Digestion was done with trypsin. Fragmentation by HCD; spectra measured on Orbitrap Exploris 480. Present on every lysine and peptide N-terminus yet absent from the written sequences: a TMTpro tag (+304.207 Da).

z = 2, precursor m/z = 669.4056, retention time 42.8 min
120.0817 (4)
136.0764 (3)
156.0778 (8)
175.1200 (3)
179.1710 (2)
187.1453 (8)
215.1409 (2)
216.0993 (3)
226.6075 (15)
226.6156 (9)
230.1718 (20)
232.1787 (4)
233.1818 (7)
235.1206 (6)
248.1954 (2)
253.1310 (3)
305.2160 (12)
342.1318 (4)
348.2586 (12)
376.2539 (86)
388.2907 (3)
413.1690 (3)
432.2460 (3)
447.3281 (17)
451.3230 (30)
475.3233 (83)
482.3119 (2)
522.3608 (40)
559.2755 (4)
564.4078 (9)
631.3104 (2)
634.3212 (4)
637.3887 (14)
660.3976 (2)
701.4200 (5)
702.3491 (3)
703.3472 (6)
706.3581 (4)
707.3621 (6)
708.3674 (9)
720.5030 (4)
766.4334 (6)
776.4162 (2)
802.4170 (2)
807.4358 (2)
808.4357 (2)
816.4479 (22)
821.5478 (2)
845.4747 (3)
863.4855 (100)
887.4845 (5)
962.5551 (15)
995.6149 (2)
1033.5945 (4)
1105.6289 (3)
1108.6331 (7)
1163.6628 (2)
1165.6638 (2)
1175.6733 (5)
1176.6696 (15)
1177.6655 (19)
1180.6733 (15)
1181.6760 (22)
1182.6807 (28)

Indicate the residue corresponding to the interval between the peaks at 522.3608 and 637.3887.
The gap is 115.0279, which matches aspartate (D), residue mass 115.0269.

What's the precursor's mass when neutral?
1336.797 Da, calculated as (m/z − 1.00728) × 2.

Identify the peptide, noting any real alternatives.
AVPEDAK
Certainty: 0.99

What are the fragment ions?
305.2160  cleaved tag
342.1318  int. PED
348.2586  a1
376.2539  b1
413.1690  int. PEDA
432.2460  y5++
447.3281  a2
451.3230  y1
475.3233  b2
522.3608  y2
637.3887  y3
660.3976  p-H2O++
701.4200  b4
766.4334  y4
816.4479  b5
845.4747  y5-H2O
863.4855  y5
887.4845  b6
962.5551  y6

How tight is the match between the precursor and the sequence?
That is an error of +8.9 ppm, since the calculated m/z is 669.3997.

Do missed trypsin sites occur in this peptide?
No missed sites.